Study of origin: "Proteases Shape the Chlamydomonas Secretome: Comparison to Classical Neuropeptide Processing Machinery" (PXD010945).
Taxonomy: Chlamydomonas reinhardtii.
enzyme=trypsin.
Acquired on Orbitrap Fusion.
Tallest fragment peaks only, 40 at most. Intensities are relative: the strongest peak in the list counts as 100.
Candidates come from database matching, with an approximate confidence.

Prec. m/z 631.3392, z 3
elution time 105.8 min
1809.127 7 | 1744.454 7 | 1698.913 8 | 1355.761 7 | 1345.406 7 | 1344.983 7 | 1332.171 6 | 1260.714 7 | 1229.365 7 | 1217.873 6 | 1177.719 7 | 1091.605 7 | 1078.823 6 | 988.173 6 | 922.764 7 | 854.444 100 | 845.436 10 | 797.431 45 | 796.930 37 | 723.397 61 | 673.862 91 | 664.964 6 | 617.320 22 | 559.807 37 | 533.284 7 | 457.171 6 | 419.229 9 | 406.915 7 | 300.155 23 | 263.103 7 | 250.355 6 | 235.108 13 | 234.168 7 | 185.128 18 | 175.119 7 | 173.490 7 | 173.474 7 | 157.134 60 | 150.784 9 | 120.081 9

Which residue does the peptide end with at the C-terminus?
R (arginine).

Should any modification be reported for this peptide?
No, nothing to report.

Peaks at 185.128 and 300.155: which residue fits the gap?
The spacing comes out at 115.027. That corresponds to aspartate (D), residue mass 115.027.

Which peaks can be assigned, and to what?
120.081 = immonium F | 157.134 = a2+ | 175.119 = y1+ | 185.128 = b2+ | 235.108 = DF-CO internal | 263.103 = DF internal | 300.155 = b3+ | 533.284 = y4+ | 559.807 = y9++ | 617.320 = y10++ | 673.862 = y11++ | 723.397 = y12++ | 796.930 = y13++ | 797.431 = y13++ 13C | 845.436 = y14-H2O++ | 854.444 = y14++

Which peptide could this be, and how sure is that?
#1 ALDFVLDNTTLRPFNR [0.99]

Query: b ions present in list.
b2 and b3.

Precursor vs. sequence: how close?
A theoretical m/z of 631.3390 puts the error at +0.3 ppm.

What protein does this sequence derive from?
peptidylprolyl isomerase (CHLRE_02g095122v5, A0A2K3E1T2), residues 156 to 171.

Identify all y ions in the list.
y1, y4, y9, y10, y11, y12, y13 and y14.